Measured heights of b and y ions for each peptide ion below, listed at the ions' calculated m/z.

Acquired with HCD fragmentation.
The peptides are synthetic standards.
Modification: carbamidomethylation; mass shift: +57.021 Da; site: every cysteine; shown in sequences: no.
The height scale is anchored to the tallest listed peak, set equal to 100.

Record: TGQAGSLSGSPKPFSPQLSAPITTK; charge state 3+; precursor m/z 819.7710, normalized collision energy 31
147.113	10	y1
159.076	28	b2
248.160	20	y2
287.135	100	b3
349.208	40	y3
358.172	40	b4
415.194	8	b5
462.292	3	y4
479.782	1	y9^2
502.226	7	b6
528.308	35	y10^2
559.345	77	y5
571.824	5	y11^2
615.310	6	b7
630.382	18	y6
658.336	1	b14^2
693.885	14	y13^2
701.852	1	b15^2
702.342	5	b8
717.414	37	y7
757.932	3	y14^2
759.363	1	b9
806.459	24	y15^2
830.498	22	y8
846.395	4	b10
849.975	7	y16^2
878.486	17	y17^2
922.002	45	y18^2
958.557	6	y9
978.544	20	y19^2
1022.060	13	y20^2
1050.570	45	y21^2
1055.609	29	y10
1071.543	1	b12
1086.089	37	y22^2
1142.642	10	y11
1150.118	1	y23^2
1178.629	2	y24^2
1289.710	3	y12
1315.664	1	b14
1386.763	33	y13
1402.696	3	b15
1514.858	2	y14
1611.911	4	y15

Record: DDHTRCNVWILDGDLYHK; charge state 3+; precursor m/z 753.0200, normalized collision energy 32
147.113	8	y1
284.172	32	y2
368.120	5	b3
393.153	2	b6^2
447.235	14	y3
450.175	66	b7^2
469.168	1	b4
480.743	4	y8^2
499.709	100	b8^2
537.285	1	y9^2
560.319	14	y4
592.749	70	b9^2
625.269	1	b5
630.325	1	y10^2
649.291	35	b10^2
675.346	1	y5
705.833	6	b11^2
732.367	31	y6
763.346	5	b12^2
847.394	47	y7
849.370	13	b14^2
899.342	12	b7
905.912	3	b15^2
945.470	7	y15^2
960.479	70	y8
998.411	54	b8
1073.563	30	y9
1184.490	17	b9
1259.642	16	y10
1297.574	6	b10

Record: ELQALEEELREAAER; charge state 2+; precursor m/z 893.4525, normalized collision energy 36
175.119	100	y1
243.134	20	b2
304.162	5	y2
371.193	39	b3
375.199	9	y3
422.735	32	y7^2
442.230	31	b4
446.236	43	y4
487.257	24	y8^2
551.778	40	y9^2
555.314	7	b5
575.278	26	y5
616.299	8	y10^2
672.841	12	y11^2
684.356	4	b6
708.360	17	y12^2
731.379	3	y6
772.389	17	y13^2
813.399	2	b7
828.931	40	y14^2
844.464	12	y7
942.441	2	b8
973.506	6	y8
1102.549	4	y9
1211.627	9	b10
1231.591	7	y10
1340.669	10	b11
1344.675	6	y11
1415.713	5	y12
1482.743	7	b13
1611.786	25	b14

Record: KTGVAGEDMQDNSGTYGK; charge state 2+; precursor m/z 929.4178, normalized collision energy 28
147.113	25	y1
204.134	82	y2
230.150	24	b2
367.198	75	y3
386.240	50	b4
457.277	53	b5
468.245	26	y4
514.298	12	b6
525.267	39	y5
612.299	29	y6
643.341	40	b7
726.342	91	y7
736.802	11	y14^2
746.323	9	b15^2
758.368	75	b8
814.846	13	y16^2
841.369	46	y8
856.365	14	b17^2
865.370	69	y17^2
889.408	29	b9
969.427	28	y9
1017.467	27	b10
1100.468	96	y10
1132.494	78	b11
1215.495	49	y11
1246.537	24	b12
1333.569	8	b13
1344.537	28	y12
1401.559	100	y13
1472.596	70	y14
1491.638	14	b15
1628.686	26	y16
1729.733	12	y17

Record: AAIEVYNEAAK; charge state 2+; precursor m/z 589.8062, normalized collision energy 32
143.081	16	b2
147.113	5	y1
218.150	8	y2
256.166	24	b3
289.187	13	y3
348.172	3	y6^2
385.208	19	b4
397.706	1	y7^2
418.230	9	y4
462.227	1	y8^2
484.277	3	b5
518.769	3	y9^2
532.273	22	y5
695.336	79	y6
794.404	88	y7
890.425	1	b8
923.447	100	y8
961.463	1	b9
1036.531	16	y9
1107.568	2	y10